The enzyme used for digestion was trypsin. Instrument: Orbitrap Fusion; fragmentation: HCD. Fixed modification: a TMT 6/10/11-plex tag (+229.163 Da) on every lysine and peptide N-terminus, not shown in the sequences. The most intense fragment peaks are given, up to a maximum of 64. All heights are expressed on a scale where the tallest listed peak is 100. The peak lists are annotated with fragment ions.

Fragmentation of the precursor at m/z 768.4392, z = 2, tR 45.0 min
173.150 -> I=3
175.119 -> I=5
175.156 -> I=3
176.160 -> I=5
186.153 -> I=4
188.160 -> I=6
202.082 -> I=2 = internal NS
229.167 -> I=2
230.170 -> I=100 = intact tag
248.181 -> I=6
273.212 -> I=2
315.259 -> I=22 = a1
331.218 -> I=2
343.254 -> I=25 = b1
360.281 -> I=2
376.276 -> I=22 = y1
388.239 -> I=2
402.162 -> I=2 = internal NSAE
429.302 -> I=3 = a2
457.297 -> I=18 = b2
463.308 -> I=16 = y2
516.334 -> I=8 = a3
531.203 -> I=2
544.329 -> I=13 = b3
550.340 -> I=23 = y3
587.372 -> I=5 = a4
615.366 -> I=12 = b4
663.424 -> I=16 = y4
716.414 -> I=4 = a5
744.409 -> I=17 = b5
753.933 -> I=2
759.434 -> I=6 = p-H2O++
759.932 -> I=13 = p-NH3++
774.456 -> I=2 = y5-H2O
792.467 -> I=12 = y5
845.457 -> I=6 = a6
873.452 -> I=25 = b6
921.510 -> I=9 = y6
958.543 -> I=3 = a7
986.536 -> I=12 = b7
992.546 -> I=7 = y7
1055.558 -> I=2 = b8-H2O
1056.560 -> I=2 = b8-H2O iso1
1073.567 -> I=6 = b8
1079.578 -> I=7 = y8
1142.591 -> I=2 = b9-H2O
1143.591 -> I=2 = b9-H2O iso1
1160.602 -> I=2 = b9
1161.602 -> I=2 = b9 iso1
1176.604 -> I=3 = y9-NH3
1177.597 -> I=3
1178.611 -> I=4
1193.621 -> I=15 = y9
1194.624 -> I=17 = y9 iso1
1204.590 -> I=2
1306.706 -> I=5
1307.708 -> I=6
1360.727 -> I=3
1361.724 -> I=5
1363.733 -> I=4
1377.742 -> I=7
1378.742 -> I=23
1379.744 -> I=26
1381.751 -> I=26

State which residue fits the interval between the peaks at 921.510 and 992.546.
Gap of 71.036 observed, consistent with residue mass 71.037 for alanine (A).

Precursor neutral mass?
Evaluating 2 × (m/z − 1.00728) gives 1534.864 Da.

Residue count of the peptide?
10 amino acid residues.

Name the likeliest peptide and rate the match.
INSAEELSSK
Reliability: firm
Alternatives: none in contention

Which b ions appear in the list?
b1, b2, b3, b4, b5, b6, b7, b8 and b9.

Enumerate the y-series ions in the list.
y1, y2, y3, y4, y5, y6, y7, y8 and y9.

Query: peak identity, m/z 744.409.
m/z 744.409 is assigned as b5, that is, the first 5 residues (INSAE), charge 1+.

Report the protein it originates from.
Vacuolar protein sorting 33B (Vps33B, Q9VBR1), residues 541 to 550.